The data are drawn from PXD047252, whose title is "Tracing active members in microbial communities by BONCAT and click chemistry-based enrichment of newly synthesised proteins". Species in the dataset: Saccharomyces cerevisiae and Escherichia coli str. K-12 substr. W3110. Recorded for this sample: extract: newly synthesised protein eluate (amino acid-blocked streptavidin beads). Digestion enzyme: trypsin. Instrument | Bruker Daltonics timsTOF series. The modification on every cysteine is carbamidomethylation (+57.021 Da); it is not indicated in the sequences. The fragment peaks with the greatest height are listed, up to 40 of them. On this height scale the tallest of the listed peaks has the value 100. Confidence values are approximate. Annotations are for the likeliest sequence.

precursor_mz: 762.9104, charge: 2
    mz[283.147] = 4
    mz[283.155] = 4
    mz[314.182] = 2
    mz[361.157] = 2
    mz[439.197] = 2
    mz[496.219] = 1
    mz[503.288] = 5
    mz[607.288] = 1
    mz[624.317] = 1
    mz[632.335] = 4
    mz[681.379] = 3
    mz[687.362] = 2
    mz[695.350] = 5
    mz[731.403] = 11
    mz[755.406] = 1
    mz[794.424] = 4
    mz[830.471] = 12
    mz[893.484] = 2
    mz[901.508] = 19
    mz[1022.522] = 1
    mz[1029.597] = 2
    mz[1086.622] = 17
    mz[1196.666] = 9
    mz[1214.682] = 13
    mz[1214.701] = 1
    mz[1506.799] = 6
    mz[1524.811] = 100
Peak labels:
503.288 y4
632.335 y5 +E
731.403 y6 +V
830.471 y7 +V
901.508 y8 +A
1029.597 y9 +K
1086.622 y10 +G
1214.682 y11 +Q
681.379 y12++ +F
439.197 b3 +YFQ
496.219 b4 +G
624.317 b5 +K
695.350 b6 +A
794.424 b7 +V
893.484 b8 +V
1022.522 b9 +E
1196.666 y11-H2O
607.288 b5-NH3
283.147 a2
1524.811 precursor
314.182 int QGK
Match: YFQGKAVVESIQR
Estimated confidence: 0.99
Other contenders: none
Chemical formula: C69H109N19O20; Monoisotopic mass: 1523.8096 Da; Mass error: -2.2 ppm; Backbone bonds with an ion: 9 of 12; Species: Escherichia coli; Observed mass: 1523.806 Da